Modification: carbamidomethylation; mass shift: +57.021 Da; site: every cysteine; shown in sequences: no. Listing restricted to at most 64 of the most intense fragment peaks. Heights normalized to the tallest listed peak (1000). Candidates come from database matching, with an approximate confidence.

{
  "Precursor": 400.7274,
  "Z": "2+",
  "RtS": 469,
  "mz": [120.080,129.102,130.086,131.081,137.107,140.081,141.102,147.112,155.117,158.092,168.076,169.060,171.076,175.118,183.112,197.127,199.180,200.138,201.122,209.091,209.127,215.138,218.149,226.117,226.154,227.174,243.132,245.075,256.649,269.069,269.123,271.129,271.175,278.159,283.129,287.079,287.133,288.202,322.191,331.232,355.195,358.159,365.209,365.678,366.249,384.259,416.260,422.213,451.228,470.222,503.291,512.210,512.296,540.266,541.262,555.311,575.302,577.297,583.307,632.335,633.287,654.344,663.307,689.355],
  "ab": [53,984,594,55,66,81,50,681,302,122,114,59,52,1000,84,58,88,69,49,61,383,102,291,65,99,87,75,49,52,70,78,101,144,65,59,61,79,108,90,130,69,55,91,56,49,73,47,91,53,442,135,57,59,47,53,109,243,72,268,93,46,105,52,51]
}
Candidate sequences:
  KEPDAIK - low, 45%
  KPGEELK - very low, 20%
  KPEDAIK - very low, 15%
  other - very low, 20%
Neutral mass: 799.440 Da
Peaks accounted for, assuming the first:
129.102 y1-H2O
130.086 y1-NH3
147.112 y1
331.232 y3
355.195 b3
470.222 b4
541.262 b5
654.344 b6

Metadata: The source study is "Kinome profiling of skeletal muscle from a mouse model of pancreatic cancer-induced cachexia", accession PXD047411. Origin (species): Mus musculus. The sample: strain: C57BL/6J; material: quadriceps muscle; extract: multiplexed kinase inhibitor bead enrichment. The proteins were cleaved with trypsin. Spectra were recorded on Q Exactive HF using HCD fragmentation.